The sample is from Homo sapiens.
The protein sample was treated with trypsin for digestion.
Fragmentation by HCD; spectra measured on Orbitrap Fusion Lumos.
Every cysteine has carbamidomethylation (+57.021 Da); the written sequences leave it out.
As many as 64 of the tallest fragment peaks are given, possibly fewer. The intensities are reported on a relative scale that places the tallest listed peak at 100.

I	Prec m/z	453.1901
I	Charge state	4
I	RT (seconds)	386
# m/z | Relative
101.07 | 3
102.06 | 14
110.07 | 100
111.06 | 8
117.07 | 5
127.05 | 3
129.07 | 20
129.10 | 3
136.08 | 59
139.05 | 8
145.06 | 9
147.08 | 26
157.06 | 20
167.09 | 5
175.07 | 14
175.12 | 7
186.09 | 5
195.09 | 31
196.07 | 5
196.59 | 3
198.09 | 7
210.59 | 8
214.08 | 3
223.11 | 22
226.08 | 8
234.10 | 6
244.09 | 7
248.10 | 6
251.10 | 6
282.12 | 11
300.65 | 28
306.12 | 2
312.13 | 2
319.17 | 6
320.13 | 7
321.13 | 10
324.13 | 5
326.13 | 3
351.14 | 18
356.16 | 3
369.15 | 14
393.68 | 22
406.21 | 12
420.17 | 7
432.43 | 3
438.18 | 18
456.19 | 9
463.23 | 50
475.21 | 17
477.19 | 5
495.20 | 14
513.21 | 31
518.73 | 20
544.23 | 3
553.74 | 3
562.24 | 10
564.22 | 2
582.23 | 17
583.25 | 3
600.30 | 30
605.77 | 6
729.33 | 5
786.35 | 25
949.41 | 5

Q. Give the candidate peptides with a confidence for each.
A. HGSSSGSSSSYGQ[Deamidated]HGSGSR - 0.99

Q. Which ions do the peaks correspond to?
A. 110.07 Imm-H, 117.07 int GS-CO, 127.05 int GS-H2O, 136.08 Imm-Y, 145.06 int GS, 147.08 int SS-CO, 157.06 int SS-H2O, 167.09 a2+, 175.07 int SS, 175.12 y1+, 195.09 b2+, 223.11 int SY-CO, 248.10 b6-H2O++, 251.10 int SY, 282.12 b3+, 300.65 y6++, 319.17 y3+, 324.13 int GQ[Deamidated]H, 351.14 b4-H2O+, 356.16 y7-H2O++, 369.15 b4+, 393.68 y8++, 406.21 y4+, 438.18 b5-H2O+, 456.19 b5+, 463.23 y5+, 475.21 y9++, 495.20 b6-H2O+, 513.21 b6+, 518.73 y10++, 562.24 y11++, 582.23 b7-H2O+, 605.77 y12++, 729.33 y7+, 786.35 y8+, 949.41 y9+

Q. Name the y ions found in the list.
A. y1, y3, y4, y5, y6, y7, y8, y9, y10, y11 and y12.